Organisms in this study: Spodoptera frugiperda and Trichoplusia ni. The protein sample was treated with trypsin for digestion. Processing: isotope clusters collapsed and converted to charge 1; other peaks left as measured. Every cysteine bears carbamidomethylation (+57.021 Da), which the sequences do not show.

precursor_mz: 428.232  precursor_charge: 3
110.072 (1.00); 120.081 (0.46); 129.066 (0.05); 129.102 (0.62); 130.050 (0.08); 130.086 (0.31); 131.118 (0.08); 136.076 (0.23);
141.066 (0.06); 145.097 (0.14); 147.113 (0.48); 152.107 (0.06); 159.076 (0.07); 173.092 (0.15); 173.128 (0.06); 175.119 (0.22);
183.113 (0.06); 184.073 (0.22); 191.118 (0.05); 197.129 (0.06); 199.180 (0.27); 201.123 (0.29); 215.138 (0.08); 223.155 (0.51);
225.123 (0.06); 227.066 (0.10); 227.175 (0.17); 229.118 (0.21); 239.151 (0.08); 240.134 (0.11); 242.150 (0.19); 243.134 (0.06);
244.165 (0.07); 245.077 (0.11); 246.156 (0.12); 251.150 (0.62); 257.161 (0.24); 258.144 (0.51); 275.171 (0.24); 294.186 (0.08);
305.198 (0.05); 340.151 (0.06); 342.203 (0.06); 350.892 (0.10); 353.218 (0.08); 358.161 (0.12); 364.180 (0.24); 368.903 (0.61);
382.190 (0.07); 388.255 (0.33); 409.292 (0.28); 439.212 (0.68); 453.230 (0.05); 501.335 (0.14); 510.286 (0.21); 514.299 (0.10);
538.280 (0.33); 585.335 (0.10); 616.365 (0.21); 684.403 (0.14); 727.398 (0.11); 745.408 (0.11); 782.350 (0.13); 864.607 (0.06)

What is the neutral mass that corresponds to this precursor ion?
Computed: 1281.674 Da. Method: (m/z − 1.00728) × 3.

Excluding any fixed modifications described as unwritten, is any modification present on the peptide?
No modification to report.

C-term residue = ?
K, lysine.

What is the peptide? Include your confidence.
HLMGVEDLLQK [99%]

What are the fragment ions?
{"imm H": 110.072, "y1-H2O": 129.102, "y1-NH3": 130.086, "y1": 147.113, "int LL-CO": 199.180, "int VE-CO": 201.123, "a2": 223.155, "int ED-H2O": 227.066, "int LL": 227.175, "int VE": 229.118, "int LQ": 242.150, "int ED": 245.077, "b2": 251.150, "y2-H2O": 257.161, "y2-NH3": 258.144, "y2": 275.171, "int EDL-H2O": 340.151, "int DLL": 342.203, "int EDL": 358.161, "b3-H2O": 364.180, "b3": 382.190, "y3": 388.255, "b4": 439.212, "y4": 501.335, "a5": 510.286, "b5": 538.280, "y5": 616.365, "y6-H2O": 727.398, "y6": 745.408, "b7": 782.350}

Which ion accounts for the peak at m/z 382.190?
The ion at m/z 382.190 is b3, corresponding to the first 3 residues (HLM), charge 1+.

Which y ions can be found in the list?
y1, y2, y3, y4, y5 and y6.

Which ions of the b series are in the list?
b2, b3, b4, b5 and b7.